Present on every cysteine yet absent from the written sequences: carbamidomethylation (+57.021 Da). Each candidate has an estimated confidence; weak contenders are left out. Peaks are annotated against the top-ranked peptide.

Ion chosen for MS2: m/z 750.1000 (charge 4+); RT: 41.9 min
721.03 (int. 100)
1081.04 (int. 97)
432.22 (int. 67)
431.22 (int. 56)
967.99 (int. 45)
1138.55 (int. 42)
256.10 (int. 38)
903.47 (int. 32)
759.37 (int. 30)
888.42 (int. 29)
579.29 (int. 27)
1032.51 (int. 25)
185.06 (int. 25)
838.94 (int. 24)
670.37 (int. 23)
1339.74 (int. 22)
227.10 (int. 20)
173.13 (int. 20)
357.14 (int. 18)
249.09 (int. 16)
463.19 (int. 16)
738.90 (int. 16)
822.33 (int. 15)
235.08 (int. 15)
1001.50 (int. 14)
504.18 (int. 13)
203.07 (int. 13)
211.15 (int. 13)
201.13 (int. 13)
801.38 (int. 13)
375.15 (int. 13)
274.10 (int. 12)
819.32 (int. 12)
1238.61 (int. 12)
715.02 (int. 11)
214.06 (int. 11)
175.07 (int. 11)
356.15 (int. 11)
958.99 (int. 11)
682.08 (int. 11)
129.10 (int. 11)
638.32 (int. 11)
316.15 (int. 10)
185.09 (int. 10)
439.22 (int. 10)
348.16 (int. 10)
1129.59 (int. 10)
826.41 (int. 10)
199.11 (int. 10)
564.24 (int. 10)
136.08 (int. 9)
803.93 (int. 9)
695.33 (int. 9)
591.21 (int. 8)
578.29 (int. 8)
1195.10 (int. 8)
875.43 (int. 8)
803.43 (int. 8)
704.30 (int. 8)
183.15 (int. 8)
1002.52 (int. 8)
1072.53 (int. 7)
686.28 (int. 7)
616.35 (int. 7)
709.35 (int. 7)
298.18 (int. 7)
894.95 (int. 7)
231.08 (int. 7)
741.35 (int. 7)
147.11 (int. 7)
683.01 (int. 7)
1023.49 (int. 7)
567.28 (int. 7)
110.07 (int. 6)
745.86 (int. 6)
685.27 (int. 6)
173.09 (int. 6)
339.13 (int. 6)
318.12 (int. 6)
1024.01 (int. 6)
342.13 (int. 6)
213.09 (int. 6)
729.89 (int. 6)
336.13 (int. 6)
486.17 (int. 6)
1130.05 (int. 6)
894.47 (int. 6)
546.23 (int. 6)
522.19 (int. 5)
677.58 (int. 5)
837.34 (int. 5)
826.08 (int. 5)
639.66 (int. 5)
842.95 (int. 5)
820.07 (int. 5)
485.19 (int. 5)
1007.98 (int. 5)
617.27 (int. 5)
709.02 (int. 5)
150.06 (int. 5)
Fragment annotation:
- 147.11: y1
- 439.22: y3
- 567.28: y4
- 638.32: y5
- 801.38: y6
- 888.42: y7
- 1001.50: y8
- 1129.59: y9
- 1339.74: y11
- 670.37: y11(2+)
- 738.90: y12(2+)
- 803.43: y13(2+)
- 838.94: y14(2+)
- 903.47: y15(2+)
- 967.99: y16(2+)
- 1032.51: y17(2+)
- 1081.04: y18(2+)
- 721.03: y18(3+)
- 1138.55: y19(2+)
- 759.37: y19(3+)
- 1195.10: y20(2+)
- 1238.61: y21(2+)
- 826.08: y21(3+)
- 203.07: b2
- 274.10: b3
- 375.15: b4
- 522.19: b5
- 837.34: b8
- 129.10: y1-H2O
- 894.47: y15-H2O(2+)
- 894.95: y15-NH3(2+)
- 958.99: y16-H2O(2+)
- 1023.49: y17-H2O(2+)
- 1072.53: y18-NH3(2+)
- 1130.05: y19-NH3(2+)
- 185.06: b2-H2O
- 256.10: b3-H2O
- 357.14: b4-H2O
- 504.18: b5-H2O
- 591.21: b6-H2O
- 704.30: b7-H2O
- 819.32: b8-H2O
- 175.07: a2
- 745.86: precursor-NH3(4+)
- 173.09: int. AT
- 173.13: int. SL-CO
- 183.15: int. PI-CO
- 185.09: int. DP-CO
- 199.11: int. PE-CO
- 201.13: int. SL
- 211.15: int. PI
- 213.09: int. DP
- 227.10: int. PE
- 231.08: int. TM[+15.9949]-H2O
- 235.08: int. M[+15.9949]S
- 249.09: int. TM[+15.9949]
- 316.15: int. SLD
- 318.12: int. TM[+15.9949]S-H2O
- 336.13: int. TM[+15.9949]S
- 342.13: int. DPE
- 348.16: int. M[+15.9949]SL
- 356.15: int. PEE
- 463.19: int. M[+15.9949]SLD
- 485.19: int. PEEE
- 685.27: int. PEEEAE
- 110.07: immonium H
- 136.08: immonium Y
- 803.93: y13(2+) M+1
- 826.41: y21(3+) M+1
Candidate: DSATM[+15.9949]SLDPEEEAEHPIKISYAQYEK (prob. 99%)
Modifications: oxidation on M5 | Error: +3.7 ppm | Source protein: Protein-glutamine gamma-glutamyltransferase E (TGM3, Q08188) | Location: 537-562 | Order not shown by the fragments: D1-S2, P16-I17, Y24-E25

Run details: Sample source (organism): Homo sapiens. The proteins underwent trypsin digestion. The fragments were produced by HCD.